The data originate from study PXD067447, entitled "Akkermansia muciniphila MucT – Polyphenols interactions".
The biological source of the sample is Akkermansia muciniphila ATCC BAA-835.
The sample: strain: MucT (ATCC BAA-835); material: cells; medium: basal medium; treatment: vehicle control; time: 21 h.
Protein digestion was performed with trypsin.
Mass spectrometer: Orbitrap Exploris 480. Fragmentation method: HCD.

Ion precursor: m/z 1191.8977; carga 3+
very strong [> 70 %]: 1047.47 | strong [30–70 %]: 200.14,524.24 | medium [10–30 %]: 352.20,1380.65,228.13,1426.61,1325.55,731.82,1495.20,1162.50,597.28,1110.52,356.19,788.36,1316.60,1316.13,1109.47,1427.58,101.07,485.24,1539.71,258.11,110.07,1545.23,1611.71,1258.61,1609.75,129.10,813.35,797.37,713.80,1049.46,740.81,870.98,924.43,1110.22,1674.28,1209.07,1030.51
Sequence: NIQETDLEDVAETLLSAVALTYDPHTDYMGAR with a sodium ion in place of a proton (+21.982 Da); the site is not settled - 0.40 / something else - 0.60
Fragment matches: 101.07 is imm Q; 110.07 is imm H; 200.14 is a2; 228.13 is b2; 258.11 is QE internal; 356.19 is b3; 485.24 is b4; 524.24 is y9^2; 597.28 is y5; 713.80 is y12^2; 797.37 is b7-NH3; 813.35 is y7; 1047.47 is y9; 1162.50 is y10; 1209.07 is y22^2; 1258.61 is y23^2; 1316.13 is y24^2; 1325.55 is y11; 1380.65 is y25^2; 1426.61 is y12; 1539.71 is y13; 1545.23 is y28^2; 1609.75 is y29^2